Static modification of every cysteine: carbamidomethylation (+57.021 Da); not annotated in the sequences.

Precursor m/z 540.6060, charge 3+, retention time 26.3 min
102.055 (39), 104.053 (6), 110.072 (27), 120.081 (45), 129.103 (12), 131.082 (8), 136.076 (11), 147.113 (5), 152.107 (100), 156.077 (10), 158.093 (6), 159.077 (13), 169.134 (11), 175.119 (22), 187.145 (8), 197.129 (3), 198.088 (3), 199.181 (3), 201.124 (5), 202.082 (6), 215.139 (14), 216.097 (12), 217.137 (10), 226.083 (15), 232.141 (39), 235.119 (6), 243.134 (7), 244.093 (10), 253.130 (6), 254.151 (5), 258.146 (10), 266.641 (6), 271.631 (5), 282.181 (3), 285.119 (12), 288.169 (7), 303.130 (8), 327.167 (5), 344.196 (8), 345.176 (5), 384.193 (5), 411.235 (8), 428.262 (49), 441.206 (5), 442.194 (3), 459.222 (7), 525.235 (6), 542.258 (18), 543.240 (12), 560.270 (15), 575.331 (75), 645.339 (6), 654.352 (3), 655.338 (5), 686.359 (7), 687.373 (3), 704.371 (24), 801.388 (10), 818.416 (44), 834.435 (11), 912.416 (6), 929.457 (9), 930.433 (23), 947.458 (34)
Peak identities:
* 175.12 = y1 +R
* 232.14 = y2 +G
* 428.26 = y3 +K(+68.03)
* 575.33 = y4 +F
* 288.17 = y4^2
* 704.37 = y5 +E
* 818.42 = y6 +N
* 947.46 = y7 +E
* 159.08 = b2 +TG
* 258.15 = b3 +V
* 345.18 = b4 +S
* 459.22 = b5 +N
* 560.27 = b6 +T
* 158.09 = y1-17
* 411.24 = y3-17
* 686.36 = y5-18
* 801.39 = y6-17
* 930.43 = y7-17
* 327.17 = b4-18
* 441.21 = b5-18
* 442.19 = b5-17
* 542.26 = b6-18
* 543.24 = b6-17
* 655.34 = b7-18
* 131.08 = a2
* 187.15 = int TL-28
* 197.13 = int TL-18
* 198.09 = int NT-18
* 202.08 = int SN
* 215.14 = int TL
* 216.10 = int NT
* 226.08 = int EN-18
* 243.13 = int LE
* 244.09 = int EN
* 254.15 = int K(+68.03)G
* 285.12 = int SNT-18
* 303.13 = int SNT
* 344.20 = int FK(+68.03)
* 102.06 = imm(E)
* 120.08 = imm(F)
Leading candidate: TGVSNTLENEFK(+68.03)GR
Probability: 99%
Lower-ranked matches: none
Formula: C69H110N20O25
Calculated mass: 1618.7951 Da
Intensity explained: 70%
Cleavages seen: 12 of 13
From protein: Chaperone protein Skp (skp, P0AEU9)
Location: 40-53
Taxon: Escherichia coli

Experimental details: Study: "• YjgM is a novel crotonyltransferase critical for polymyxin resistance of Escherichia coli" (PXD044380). The sample material stems from Escherichia coli. Whole-cell protein digested with trypsin; crotonyl-lysine peptides enriched with anti-crotonyl resin; nanoLC on a 15 cm C18 column with a 40 min gradient; NSI Q Exactive Plus MS/MS. Experimental condition: material: whole-cell protein; genotype: wild type; extract: crotonyl-lysine peptide enrichment. The peptides come from proteins digested with trypsin. Ion dissociation was performed by HCD.